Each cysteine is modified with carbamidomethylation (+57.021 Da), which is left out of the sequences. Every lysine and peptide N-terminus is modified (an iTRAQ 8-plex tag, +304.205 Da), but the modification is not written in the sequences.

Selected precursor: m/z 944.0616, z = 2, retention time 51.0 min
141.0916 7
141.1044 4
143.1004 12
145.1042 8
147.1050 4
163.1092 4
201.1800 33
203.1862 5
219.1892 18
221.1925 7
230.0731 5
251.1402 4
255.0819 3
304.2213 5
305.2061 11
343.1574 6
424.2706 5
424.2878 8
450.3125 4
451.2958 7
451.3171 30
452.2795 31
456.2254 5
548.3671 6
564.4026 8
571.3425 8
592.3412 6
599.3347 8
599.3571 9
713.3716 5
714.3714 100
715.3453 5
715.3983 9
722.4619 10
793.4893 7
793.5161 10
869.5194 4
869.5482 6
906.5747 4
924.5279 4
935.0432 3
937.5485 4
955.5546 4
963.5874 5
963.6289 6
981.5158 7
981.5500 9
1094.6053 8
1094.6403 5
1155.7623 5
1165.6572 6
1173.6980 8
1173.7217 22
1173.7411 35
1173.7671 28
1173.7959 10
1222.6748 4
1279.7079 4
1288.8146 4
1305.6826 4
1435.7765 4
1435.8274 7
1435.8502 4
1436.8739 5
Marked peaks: 424.2878: a1 | 451.3171: y1 | 452.2795: b1 | 564.4026: y2 | 599.3571: b2 | 714.3714: b3 | 722.4619: y4 | 793.5161: y5 | 906.5747: y6 | 924.5279: b5 | 935.0432: precursor-H2O^2 | 963.6289: y7 | 981.5500: b6 | 1094.6053: b7 | 1155.7623: y9-H2O | 1165.6572: b8 | 1173.7411: y9 | 1222.6748: b9 | 1435.8502: y11
Candidate: FFDPLGLAGTIK, 0.99
Calculated monoisotopic mass: 1886.1127 Da
Explained intensity: 46%
Backbone bonds with an ion: 10 of 11
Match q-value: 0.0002
Source protein: Chlorophyll a-b binding protein, chloroplastic (Ahy_B10g101278, A0A444WZ23)
Residues: 199-210
Precursor neutral mass: 1886.109 Da

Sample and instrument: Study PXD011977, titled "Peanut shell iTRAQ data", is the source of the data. The specimen is from Arachis hypogaea. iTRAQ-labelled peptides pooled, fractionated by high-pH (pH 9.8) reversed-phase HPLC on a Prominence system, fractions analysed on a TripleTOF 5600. Sample details: run type: fraction series; material: shell; extract: high-pH reversed-phase peptide fraction; itraq channels: mixed treatment conditions. The proteins were cleaved with trypsin. Measurements were performed with TripleTOF 5600 as the instrument.